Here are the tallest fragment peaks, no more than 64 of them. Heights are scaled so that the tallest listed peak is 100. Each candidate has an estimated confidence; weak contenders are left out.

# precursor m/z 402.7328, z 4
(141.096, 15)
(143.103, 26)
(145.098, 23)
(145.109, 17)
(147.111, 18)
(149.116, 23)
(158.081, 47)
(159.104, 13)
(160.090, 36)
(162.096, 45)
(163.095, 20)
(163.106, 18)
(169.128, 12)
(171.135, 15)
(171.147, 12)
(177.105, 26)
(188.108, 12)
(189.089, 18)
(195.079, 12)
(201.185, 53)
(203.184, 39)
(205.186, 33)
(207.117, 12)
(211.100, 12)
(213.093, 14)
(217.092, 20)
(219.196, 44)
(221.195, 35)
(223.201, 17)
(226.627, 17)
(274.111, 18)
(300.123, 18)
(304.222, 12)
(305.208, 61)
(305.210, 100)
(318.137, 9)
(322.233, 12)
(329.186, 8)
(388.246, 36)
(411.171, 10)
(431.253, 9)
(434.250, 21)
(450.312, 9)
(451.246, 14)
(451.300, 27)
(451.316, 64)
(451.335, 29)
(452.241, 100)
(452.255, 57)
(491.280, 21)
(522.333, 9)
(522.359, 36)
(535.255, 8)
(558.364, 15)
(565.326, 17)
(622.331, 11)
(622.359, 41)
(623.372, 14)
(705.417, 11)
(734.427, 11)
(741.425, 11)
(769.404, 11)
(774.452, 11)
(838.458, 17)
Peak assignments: 305.210 [tag ion] | 451.316 [y1] | 452.241 [b1] | 522.359 [y2] | 565.326 [b2] | 622.359 [b3] | 705.417 [b4-CH4SO] | 734.427 [y4-H2O] | 741.425 [a4] | 769.404 [b4] | 838.458 [b5-H2O]
Candidate sequences: {"[iTRAQ8plex]-M[Oxidation]IGFSETAK[iTRAQ8plex]": "90%"}
Error: +10.6 ppm
Matched intensity: 27%
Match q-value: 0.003
Species: Felis catus

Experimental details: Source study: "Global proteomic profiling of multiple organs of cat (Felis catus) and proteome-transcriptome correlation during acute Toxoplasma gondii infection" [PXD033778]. The sample comes from Felis catus. Conditions of this sample: time: 7 days post-infection. Digestion of the proteins employed trypsin. Instrument: TripleTOF 5600.